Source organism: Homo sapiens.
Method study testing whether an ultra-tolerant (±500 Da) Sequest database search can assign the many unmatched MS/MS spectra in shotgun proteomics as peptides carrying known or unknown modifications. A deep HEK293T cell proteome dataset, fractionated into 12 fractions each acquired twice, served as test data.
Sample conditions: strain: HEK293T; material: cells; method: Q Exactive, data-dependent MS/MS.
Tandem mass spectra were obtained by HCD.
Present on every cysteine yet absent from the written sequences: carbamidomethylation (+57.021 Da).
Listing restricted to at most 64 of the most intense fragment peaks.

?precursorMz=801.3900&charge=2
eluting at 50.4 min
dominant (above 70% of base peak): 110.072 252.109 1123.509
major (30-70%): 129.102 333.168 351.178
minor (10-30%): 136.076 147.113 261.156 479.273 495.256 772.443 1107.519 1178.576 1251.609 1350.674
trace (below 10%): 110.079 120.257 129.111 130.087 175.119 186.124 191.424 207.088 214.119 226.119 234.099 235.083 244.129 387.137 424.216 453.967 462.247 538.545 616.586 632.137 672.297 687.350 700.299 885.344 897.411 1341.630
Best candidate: HNVKPECLEAYNK - confident, 99%
Modifications: only the fixed ones
Monoisotopic mass: 1600.7668 Da
Mass error: -0.8 ppm
Backbone bonds with an ion: 8 of 12
From protein: Protein NipSnap homolog 2 (NIPSNAP2, O75323)
Protein positions: 79-91
Organism: Homo sapiens
Fragment matches:
H immonium	110.072
y1-18	129.102
y1-17	130.087
Y immonium	136.076
y1	147.113
int(NV-28)	186.124
int(NV)	214.119
b2-18	234.099
b2-17	235.083
y2-17	244.129
b2	252.109
y2	261.156
b3-18	333.168
b3	351.178
int(PEC)	387.137
y3	424.216
b4-17	462.247
b4	479.273
y4	495.256
b6-18	687.350
int(PECLEA)	700.299
y7	897.411
b9	1107.519
y9	1123.509
b10	1178.576
y10	1251.609
b11	1341.630
y11	1350.674